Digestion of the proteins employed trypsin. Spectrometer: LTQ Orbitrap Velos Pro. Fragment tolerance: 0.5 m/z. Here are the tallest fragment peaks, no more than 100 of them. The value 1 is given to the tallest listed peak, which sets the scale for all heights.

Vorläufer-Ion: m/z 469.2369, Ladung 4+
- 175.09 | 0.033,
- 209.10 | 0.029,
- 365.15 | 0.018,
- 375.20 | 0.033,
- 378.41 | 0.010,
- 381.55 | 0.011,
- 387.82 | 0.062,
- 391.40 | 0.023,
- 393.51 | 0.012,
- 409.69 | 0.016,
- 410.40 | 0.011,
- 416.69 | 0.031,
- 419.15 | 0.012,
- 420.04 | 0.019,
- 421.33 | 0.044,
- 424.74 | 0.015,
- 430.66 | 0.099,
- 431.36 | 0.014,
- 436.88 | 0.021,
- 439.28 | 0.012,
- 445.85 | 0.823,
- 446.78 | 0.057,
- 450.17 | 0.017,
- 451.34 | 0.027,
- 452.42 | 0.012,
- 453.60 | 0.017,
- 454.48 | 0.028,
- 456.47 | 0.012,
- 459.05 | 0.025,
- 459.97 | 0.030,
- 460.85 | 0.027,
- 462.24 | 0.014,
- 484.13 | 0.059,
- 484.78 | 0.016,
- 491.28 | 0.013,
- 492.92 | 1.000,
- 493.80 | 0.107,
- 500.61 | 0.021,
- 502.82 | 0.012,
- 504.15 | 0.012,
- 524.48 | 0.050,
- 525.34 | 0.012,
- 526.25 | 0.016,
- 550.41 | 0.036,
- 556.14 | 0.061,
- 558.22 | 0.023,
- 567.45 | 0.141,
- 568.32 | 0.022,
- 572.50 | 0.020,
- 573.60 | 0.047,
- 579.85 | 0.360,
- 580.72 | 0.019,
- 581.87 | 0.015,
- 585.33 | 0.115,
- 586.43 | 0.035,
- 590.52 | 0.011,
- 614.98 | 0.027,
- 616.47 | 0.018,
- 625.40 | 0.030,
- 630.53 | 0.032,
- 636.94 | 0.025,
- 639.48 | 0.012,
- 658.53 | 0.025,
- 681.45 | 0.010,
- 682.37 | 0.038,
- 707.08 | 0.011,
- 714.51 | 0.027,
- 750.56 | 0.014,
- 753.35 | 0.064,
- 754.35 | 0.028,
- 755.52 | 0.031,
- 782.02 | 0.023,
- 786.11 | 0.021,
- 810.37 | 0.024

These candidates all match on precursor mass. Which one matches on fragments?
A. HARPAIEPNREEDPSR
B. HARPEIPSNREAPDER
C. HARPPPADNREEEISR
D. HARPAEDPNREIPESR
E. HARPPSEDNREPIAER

Option E. Matched b and y ion counts: 18 for A, 17 for B, 18 for C, 15 for D and 28 for E.

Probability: 99%
Ions assigned: y1 175.09, b2 209.10, y3 375.20, b11 3+ 430.66, b8 2+ 445.85, y8 2+ 492.92, b15 3+ or y5-H2O 567.45, y15 3+ 579.85, y5 585.33, y5 M+1 586.43, y10 2+ 614.98, y11 2+ 658.53, y6 714.51, y13 2+ 755.52